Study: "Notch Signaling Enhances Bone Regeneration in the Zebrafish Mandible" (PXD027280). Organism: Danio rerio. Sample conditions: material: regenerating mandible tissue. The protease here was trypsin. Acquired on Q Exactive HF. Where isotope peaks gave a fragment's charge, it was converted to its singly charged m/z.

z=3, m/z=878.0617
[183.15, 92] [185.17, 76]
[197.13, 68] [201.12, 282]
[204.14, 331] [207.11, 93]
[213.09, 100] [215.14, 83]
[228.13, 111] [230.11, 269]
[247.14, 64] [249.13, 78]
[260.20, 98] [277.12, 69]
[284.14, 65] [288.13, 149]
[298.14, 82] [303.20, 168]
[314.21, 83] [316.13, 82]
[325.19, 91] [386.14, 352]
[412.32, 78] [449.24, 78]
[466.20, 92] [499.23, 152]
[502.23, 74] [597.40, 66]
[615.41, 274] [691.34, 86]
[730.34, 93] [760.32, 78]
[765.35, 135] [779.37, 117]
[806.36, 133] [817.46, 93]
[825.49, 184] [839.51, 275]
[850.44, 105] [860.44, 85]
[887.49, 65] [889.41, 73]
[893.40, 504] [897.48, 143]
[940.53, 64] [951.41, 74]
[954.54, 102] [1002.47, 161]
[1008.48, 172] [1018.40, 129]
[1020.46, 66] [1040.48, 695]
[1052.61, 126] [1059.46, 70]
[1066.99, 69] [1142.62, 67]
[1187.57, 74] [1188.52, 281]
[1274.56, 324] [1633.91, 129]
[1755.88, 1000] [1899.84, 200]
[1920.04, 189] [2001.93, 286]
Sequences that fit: {"GLPWSC(cam)TQEEVASFFSDC(cam)DIVGK": "very likely"}
Modifications: carbamidomethylation on C6 and carbamidomethylation on C18
Formula: C115H170N28O39S2
Calculated mass: 2631.1621 Da
Error: +0.4 ppm
Bonds covered: 9 of 22
Protein match: Heterogeneous nuclear ribonucleoprotein H3 isoform X1 (hnrnph3, A0AC58H244)
Protein positions: 14-36
Observed mass: 2631.163 Da
Order not shown by the fragments: G1-E9, V11-A12, S13-F14, C18-I20, G22-K23
Identified fragments: y2 204.14, y3 303.20, y6 691.34, y7 806.36, y8 893.40, y9 1040.48, b9 1059.46, b10 1188.52, y11 1274.56